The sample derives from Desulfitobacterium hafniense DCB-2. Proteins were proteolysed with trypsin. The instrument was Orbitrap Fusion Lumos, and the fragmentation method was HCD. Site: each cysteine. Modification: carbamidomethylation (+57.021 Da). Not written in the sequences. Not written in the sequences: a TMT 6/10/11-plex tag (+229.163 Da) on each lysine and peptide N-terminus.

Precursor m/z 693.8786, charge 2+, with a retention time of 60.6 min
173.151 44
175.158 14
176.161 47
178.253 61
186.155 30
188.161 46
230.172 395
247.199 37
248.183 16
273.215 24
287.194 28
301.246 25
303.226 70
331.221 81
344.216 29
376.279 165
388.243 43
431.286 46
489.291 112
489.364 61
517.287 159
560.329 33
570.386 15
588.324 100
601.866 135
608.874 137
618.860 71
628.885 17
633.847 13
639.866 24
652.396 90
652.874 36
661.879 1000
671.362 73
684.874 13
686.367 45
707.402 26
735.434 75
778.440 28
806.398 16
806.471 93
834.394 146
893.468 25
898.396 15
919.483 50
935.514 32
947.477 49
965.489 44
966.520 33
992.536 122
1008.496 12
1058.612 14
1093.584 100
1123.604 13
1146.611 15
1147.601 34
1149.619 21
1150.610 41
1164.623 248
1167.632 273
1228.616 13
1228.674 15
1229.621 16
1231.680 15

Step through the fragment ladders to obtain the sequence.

From precursor m/z 693.8786 and charge 2+, the neutral mass comes to 1385.743 Da.

y series, read from the C-terminus, beginning at water plus a proton (19.018):
y1 376.279: +357.261 = K(+229.16)
y2 489.364: +113.085 = L/I
y3 652.396: +163.032 = M(+31.99)
The last y ion falls 734.35 short of MH+, which corresponds to a stretch of undetermined residues

b series | from N-terminus | start H+ (1.007):
b1 331.221: +330.214 = T with the terminal +229.16
b2 388.243: +57.022 = G
b3 517.287: +129.044 = E
b4 588.324: +71.037 = A
b 898.396: +310.072 = a stretch of undetermined residues
Delta (MH+ - H2O - last b): 470.34 = tentatively K(+229.16) + L/I, order unknown

Joining the ladders at b 588.324 and y 652.396: 147.04 = M(+15.99)

For the matched peptide, TGEAM[Oxidation]M[Dioxidation]IK, the calculated mass is 1385.730 Da. Caveat: nothing in these steps tells L from I.

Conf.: 0.90
Fragment matches:
* 661.879 = prec-CH4SO(2+)
* 230.172 = tag ion
* 376.279 = y1
* 517.287 = b3
* 834.394 = b6-CH4SO
* 992.536 = y7-CH4SO
* 489.291 = a3
* 588.324 = b4
* 806.471 = y5-CH4SO
* 652.396 = y3
* 331.221 = b1
* 735.434 = y4-CH4SO
* 671.362 = b5-CH4SO
* 303.226 = a1
* 489.364 = y2
* 947.477 = b7-CH4SO
* 388.243 = b2
* 560.329 = a4
* 935.514 = y6-CH4SO
* 898.396 = b6
* 684.874 = prec-H2O(2+)